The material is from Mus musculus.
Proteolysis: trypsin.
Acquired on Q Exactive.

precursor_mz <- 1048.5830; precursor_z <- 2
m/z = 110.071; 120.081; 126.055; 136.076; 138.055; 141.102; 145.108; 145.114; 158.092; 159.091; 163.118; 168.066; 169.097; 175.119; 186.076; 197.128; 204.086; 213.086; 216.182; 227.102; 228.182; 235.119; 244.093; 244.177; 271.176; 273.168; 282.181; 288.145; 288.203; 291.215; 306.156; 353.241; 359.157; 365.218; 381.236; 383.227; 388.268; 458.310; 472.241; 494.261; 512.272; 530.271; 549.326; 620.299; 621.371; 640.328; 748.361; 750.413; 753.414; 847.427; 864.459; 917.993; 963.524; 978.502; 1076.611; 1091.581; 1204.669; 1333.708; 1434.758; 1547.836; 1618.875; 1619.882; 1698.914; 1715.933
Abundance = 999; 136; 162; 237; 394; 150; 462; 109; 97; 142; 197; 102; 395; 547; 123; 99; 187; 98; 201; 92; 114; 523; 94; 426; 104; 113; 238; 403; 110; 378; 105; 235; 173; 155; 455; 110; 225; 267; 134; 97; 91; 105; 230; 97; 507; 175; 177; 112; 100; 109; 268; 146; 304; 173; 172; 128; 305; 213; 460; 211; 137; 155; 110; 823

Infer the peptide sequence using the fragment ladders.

With m/z 1048.5830 and charge 2+, the precursor has a neutral mass of 2095.151 Da.

y-ion ladder, read starting at the C-terminus, from H2O plus a proton (19.018):
y1 175.119: +156.101 = R
y2 288.203: +113.084 = L/I
y4 458.310: +170.107 = a gap that may be A + V, or G + L/I (this step gives no order)
y5 621.371: +163.061 = Y
y6 750.413: +129.042 = E
y7 864.459: +114.046 = N
y8 963.524: +99.065 = V
y9 1076.611: +113.087 = L/I
y10 1204.669: +128.058 = Q
y11 1333.708: +129.039 = E
y12 1434.758: +101.050 = T
y13 1547.836: +113.078 = L/I
y14 1618.875: +71.039 = A
y15 1715.933: +97.058 = P
Beyond the last y ion, up to the whole peptide (MH+): 380.23 = a gap that may be H + V, after taking off the terminal +144.10 (this step gives no order)

b series, read from the N-terminus, beginning at a proton (1.007):
b1 244.177: +243.170 = V with the terminal +144.10
b2 381.236: +137.059 = H
b4 549.326: +168.090 = a gap that may be A + P (this step gives no order)

The steps fix (+144.10)-VHPALTEQLVNEY(170.107 Da)LR, where a mass stands for residues that they leave open. L is written for L/I.

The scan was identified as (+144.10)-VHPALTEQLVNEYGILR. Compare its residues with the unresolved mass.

- GI: calculated 170.106, observed 170.107
Calculated mass 2095.155 Da; observed 2095.151 Da.

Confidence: 99%
Ion assignments:
| m/z | ion |
|---|---|
| 110.071 | H immonium |
| 136.076 | Y immonium |
| 141.102 | internal PA-CO |
| 145.108 | intact tag |
| 158.092 | y1-NH3 |
| 169.097 | internal PA |
| 175.119 | y1 |
| 216.182 | a1 |
| 235.119 | internal HP |
| 244.093 | internal NE |
| 244.177 | b1 |
| 271.176 | y2-NH3 |
| 282.181 | internal PAL |
| 288.203 | y2 |
| 306.156 | internal HPA |
| 353.241 | a2 |
| 359.157 | internal TEQ |
| 381.236 | b2 |
| 383.227 | internal PALT |
| 458.310 | y4 |
| 472.241 | internal LTEQ |
| 512.272 | internal PALTE |
| 549.326 | b4 |
| 621.371 | y5 |
| 640.328 | internal PALTEQ |
| 750.413 | y6 |
| 847.427 | y7-NH3 |
| 864.459 | y7 |
| 917.993 | y16-H2O++ |
| 963.524 | y8 |
| 1076.611 | y9 |
| 1204.669 | y10 |
| 1333.708 | y11 |
| 1434.758 | y12 |
| 1547.836 | y13 |
| 1618.875 | y14 |
| 1619.882 | y14 iso1 |
| 1698.914 | y15-NH3 |
| 1715.933 | y15 |